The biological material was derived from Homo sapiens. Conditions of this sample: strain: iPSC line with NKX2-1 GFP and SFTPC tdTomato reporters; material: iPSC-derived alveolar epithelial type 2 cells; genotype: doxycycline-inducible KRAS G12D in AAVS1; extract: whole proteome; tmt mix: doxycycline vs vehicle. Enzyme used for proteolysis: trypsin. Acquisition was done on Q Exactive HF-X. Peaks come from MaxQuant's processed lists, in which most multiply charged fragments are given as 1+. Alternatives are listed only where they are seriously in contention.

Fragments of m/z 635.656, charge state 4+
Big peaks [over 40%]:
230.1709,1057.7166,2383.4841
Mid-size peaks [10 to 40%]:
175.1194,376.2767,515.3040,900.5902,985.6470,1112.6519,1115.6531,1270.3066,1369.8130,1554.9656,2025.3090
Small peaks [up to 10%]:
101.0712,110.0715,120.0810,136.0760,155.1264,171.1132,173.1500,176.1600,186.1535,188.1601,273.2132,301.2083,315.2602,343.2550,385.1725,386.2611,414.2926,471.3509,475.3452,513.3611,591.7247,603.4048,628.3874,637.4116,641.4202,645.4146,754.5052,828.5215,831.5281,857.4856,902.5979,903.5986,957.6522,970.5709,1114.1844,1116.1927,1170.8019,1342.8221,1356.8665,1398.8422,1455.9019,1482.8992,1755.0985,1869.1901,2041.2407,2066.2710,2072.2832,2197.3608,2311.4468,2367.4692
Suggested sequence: [+229.1629]-IGDLK[+229.1629]PTGEIPK[+229.1629]QVK[+229.1629]
Confidence in the match: high
Calculated mass: 2538.5920 Da
Share of listed intensity explained: 52%
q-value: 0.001
Source protein: Protein DENND6A (DENND6A, Q8IWF6)
Residues: 371-385
Residues whose order the peaks leave open: G2-D3, P6-T7, G8-E9, P11-K12
Peak annotations: immonium Q at 101.07, cleaved tag at 230.17, a1 at 315.26, b1 at 343.26, y1 at 376.28, PTGE internal at 385.17, y2 at 475.35, b3 at 515.30, y3 at 603.40, b4 at 628.39, y7-H2O²⁺ at 641.42, a5 at 957.65, b5 at 985.65, y5 at 1057.72, y6 at 1170.80, precursor²⁺ at 1270.31, y8 at 1356.87, b9 at 1369.81, b10 at 1482.90, y10 at 1554.97, y12 at 2025.31, y14 at 2197.36